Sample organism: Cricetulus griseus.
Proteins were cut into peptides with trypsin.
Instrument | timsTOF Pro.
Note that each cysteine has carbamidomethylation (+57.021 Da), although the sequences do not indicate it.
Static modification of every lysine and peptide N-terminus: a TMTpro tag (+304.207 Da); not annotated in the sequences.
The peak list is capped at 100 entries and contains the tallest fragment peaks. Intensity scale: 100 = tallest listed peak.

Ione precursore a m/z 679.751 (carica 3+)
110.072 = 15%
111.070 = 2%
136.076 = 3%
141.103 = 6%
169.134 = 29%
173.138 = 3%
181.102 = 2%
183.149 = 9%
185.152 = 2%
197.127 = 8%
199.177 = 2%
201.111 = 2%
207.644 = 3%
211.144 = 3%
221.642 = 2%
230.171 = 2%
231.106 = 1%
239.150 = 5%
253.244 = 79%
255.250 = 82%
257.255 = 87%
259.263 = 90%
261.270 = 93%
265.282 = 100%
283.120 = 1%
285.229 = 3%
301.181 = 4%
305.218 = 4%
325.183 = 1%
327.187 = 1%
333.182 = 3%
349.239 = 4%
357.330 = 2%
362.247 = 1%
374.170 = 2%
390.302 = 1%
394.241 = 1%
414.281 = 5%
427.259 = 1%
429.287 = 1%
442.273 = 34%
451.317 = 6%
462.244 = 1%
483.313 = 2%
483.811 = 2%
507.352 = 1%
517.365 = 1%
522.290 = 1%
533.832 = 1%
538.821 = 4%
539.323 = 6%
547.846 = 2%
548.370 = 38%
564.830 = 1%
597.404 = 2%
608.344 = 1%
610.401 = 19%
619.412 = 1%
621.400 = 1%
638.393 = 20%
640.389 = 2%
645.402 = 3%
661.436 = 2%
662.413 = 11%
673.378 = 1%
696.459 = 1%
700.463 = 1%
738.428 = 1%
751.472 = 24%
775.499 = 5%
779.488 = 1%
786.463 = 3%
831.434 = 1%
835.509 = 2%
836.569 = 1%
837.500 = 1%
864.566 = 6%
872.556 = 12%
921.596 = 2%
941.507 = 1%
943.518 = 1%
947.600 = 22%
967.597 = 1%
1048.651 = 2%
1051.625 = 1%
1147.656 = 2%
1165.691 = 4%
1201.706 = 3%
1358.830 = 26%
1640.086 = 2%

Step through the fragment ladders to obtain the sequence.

The neutral mass is 2036.231 Da for the 3+ precursor at m/z 679.751.

Here is the y series, read from the C-terminus and starting from water plus a proton (19.018):
y1 451.317: +432.299 = K(+304.21)
y2 548.370: +97.053 = P
y3 662.413: +114.043 = N
y4 775.499: +113.086 = L/I
y5 872.556: +97.057 = P
Gap between the last y ion and the whole peptide (MH+): 1164.68 = an unresolved gap

b ladder, starting at 1.007 for a proton, read from the N-terminus:
b1 442.273: +441.266 = H with the terminal +304.21
b2 539.323: +97.050 = P
b3 638.393: +99.070 = V
b4 751.472: +113.079 = L/I
b5 864.566: +113.094 = L/I
b? 1165.691: +301.125 = a gap, perhaps D + W

That gives HPVLL<301.125>PLNPK; these steps do not settle the rest. Any L could be I.

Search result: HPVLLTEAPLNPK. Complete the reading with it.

TEA weighs 301.127, for the gap of 301.125.
Peptide mass: 2036.228 Da (calculated).

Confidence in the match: 0.99
Assignments:
mz,ion
548.370,y(2)
442.273,b(1)
751.472,b(4)
947.600,b(6)-H2O
638.393,b(3)
610.401,a(3)
110.072,immonium H
872.556,y(5)
662.413,y(3)
451.317,y(1)
539.323,b(2)
864.566,b(5)
775.499,y(4)
414.281,a(1)
538.821,b(7)-H2O++
1165.691,b(8)
645.402,y(3)-NH3
221.642,b(1)++
483.313,b(6)++
836.569,a(5)